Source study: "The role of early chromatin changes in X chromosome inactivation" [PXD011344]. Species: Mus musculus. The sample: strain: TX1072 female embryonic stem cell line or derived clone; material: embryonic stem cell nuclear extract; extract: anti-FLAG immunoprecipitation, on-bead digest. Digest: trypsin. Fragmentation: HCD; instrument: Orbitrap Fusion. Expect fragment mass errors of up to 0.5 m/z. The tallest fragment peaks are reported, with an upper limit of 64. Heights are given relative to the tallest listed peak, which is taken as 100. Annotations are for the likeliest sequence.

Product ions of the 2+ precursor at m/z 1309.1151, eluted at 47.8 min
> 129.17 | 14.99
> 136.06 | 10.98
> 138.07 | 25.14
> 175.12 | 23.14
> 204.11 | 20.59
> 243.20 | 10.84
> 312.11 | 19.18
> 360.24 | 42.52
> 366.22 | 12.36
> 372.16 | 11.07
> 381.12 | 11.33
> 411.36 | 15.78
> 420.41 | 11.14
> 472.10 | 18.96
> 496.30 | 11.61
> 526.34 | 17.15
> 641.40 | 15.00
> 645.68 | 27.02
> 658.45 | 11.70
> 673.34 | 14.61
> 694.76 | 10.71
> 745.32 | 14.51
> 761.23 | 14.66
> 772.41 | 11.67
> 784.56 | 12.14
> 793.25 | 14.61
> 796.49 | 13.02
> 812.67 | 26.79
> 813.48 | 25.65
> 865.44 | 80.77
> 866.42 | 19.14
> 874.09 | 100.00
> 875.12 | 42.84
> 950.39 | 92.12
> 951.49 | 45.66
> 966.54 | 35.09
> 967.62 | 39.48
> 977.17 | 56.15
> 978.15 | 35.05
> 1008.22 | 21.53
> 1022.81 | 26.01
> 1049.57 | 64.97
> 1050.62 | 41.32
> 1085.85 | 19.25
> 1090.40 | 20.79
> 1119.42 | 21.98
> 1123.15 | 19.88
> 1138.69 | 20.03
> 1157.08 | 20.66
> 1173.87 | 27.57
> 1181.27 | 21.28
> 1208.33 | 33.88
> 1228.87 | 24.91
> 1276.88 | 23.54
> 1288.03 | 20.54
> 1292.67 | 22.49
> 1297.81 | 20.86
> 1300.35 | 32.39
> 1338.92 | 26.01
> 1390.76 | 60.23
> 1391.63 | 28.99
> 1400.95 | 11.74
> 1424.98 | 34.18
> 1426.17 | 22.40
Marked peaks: y1 +R 175.12 | y2 +H 312.11 | y3 +V 411.36 | y7 865.44 | y8 +T 966.54 | y12 1390.76 | b6 658.45 | b6-NH3 641.40 | b7-NH3 772.41 | y4 or b5-H2O 526.34 | parent-H2O++ 1300.35 | immonium Y 136.06 | y7 iso1 866.42 | y12 iso1 1391.63
Top candidate: TSNLQNMQYFPNNVTPNQDVHR
How sure: 0.90
Modified residues: none
Chemical formula: C111H169N35O37S
Backbone bonds with an ion: 7 of 21
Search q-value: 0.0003
Organism: Mus musculus
Observed mass: 2616.216 Da
Order taken from the database: T1-N6, M7-F10, P11-V14, P16-D19